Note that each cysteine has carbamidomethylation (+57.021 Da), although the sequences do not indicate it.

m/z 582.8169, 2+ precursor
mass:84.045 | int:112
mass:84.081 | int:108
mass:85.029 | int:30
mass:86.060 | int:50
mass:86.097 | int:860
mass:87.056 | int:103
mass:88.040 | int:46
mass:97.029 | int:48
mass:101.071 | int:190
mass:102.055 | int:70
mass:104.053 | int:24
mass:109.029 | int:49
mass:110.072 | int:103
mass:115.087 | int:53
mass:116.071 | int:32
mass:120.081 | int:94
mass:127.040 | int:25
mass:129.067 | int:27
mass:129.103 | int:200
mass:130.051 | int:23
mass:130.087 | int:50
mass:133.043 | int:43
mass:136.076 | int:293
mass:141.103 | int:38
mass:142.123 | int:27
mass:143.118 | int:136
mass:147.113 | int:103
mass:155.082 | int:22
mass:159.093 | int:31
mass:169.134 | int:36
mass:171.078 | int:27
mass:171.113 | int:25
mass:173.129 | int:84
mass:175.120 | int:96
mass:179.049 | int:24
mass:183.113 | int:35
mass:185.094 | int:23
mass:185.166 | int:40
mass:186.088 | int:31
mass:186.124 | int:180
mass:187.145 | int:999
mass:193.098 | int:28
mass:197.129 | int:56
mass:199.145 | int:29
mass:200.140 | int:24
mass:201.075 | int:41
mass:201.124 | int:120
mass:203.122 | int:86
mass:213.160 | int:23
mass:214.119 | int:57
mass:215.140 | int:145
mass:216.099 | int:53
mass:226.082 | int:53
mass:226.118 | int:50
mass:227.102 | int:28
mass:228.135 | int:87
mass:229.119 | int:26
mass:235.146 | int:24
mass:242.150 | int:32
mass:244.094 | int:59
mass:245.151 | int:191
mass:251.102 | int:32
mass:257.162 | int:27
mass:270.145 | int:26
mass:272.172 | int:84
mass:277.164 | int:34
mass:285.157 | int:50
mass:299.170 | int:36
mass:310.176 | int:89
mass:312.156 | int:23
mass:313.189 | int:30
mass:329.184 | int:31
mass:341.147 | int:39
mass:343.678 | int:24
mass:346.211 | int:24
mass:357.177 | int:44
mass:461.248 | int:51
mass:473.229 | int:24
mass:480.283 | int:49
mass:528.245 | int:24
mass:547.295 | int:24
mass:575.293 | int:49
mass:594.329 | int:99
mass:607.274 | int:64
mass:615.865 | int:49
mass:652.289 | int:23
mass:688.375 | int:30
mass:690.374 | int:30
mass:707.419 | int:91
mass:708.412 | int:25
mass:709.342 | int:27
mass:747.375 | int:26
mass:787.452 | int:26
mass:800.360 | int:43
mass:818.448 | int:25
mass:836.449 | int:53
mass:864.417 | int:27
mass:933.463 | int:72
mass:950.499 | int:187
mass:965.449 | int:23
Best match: TLNEINGLYK
P(correct): 0.99
Modifications: none; Elemental formula: C52H85N13O17; Theoretical neutral mass: 1163.6186 Da; Matched intensity: 58%; Backbone bonds with an ion: 7 of 9; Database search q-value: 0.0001; Observed mass: 1163.619 Da; Order not fixed by the main ion series: T1-L2, G7-L8
Matched peaks: a2 = 187.145, imm(L/I) = 86.097, imm(Y) = 136.076, y1-H2O = 129.103, y8 = 950.499, b2 = 215.140, int(GL-CO) = 143.118, imm(E-H2O) = 84.045, imm(K-NH3) = 84.081, y1 = 147.113, imm(N) = 87.056, y5 = 594.329, y6 = 707.419, y2 = 310.176, int(LN) = 228.135, y8-NH3 = 933.463, imm(E) = 102.055, int(NE) = 244.094, b2-H2O = 197.129, int(NE-H2O) = 226.082, int(NE-CO) = 216.099, y7 = 836.449, y1-NH3 = 130.087, int(ING) = 285.157, y4 = 480.283, int(LNE) = 357.177, b3 = 329.184, y6-NH3 = 690.374, int(GL) = 171.113, y7-H2O = 818.448, int(LN-CO) = 200.140, b3-NH3 = 312.156

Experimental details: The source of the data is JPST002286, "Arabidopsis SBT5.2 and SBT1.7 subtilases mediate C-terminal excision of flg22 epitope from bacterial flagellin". Sample conditions: organism: Arabidopsis thaliana; strain: Columbia; material: submerged culture medium; genotype: wild type; medium: B5 liquid medium with 1% sucrose; extract: Lys-C/trypsin digest. The peptides result from digestion with trypsin. The peptide ions were fragmented by HCD; the mass spectrometer was Q Exactive.